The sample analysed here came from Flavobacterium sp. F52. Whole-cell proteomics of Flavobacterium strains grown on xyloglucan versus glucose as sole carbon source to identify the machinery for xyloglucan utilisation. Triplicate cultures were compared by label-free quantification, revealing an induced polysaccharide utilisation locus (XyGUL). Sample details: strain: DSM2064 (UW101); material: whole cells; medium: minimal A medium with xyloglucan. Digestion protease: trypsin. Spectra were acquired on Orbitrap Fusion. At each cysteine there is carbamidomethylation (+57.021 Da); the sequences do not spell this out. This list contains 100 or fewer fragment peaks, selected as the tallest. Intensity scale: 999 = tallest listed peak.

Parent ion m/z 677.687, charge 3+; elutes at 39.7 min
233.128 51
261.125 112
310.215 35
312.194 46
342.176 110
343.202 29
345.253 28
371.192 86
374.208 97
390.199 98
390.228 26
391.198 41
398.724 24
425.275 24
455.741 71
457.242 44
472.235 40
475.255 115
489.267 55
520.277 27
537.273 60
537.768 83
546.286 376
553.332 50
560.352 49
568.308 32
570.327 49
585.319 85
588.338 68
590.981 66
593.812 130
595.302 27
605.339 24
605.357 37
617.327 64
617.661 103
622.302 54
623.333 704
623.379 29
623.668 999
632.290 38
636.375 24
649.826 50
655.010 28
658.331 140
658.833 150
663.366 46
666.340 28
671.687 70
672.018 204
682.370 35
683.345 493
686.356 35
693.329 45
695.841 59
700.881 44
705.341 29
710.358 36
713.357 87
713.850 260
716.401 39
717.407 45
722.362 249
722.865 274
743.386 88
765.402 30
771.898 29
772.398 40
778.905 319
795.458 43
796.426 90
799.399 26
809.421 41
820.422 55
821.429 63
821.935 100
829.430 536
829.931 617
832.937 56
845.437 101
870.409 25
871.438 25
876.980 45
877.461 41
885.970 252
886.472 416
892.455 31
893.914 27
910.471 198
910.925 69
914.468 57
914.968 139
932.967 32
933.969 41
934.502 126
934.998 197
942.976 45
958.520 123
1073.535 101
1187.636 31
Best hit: YPITIQELYNIHGVGEGK (50%) or YPITLQELYNIHGVGEGK (50%)
Precursor neutral mass: 2030.039 Da
Peak labels under the best match:
- a2, 233.13
- b2, 261.13
- y7++, 342.18
- int. IQE, 371.19
- b3, 374.21
- y4, 390.20
- int. LYN, 391.20
- y8++, 398.72
- int. PITI, 425.28
- y9++, 455.74
- b4-H2O, 457.24
- y5-NH3, 472.24
- b4, 475.26
- y5, 489.27
- y10++, 537.27
- y6, 546.29
- int. PITIQ, 553.33
- b5-H2O, 570.33
- b5, 588.34
- y16+++, 590.98
- y11++, 593.81
- y17+++, 623.33
- y17+++ iso1, 623.67
- y12-NH3++, 649.83
- y12++, 658.33
- y12++ iso1, 658.83
- p-H2O+++, 671.69
- p-NH3+++, 672.02
- y7, 683.35
- y13-H2O++, 713.36
- y13-NH3++, 713.85
- b6, 716.40
- y13++, 722.36
- y13++ iso1, 722.87
- b12++, 743.39
- b13++, 771.90
- b13++ iso1, 772.40
- y14++, 778.91
- y8, 796.43
- y15-H2O++, 820.42
- b14++, 821.43
- b14++ iso1, 821.94
- y15++, 829.43
- y15++ iso1, 829.93
- b7, 845.44
- y16-H2O++, 876.98
- y16-NH3++, 877.46
- y16++, 885.97
- y16++ iso1, 886.47
- y9-H2O, 892.46
- y9, 910.47
- b16++, 914.47
- b17-H2O++, 933.97
- y17++, 934.50
- y17++ iso1, 935.00
- b17++, 942.98
- b8, 958.52
- y10, 1073.54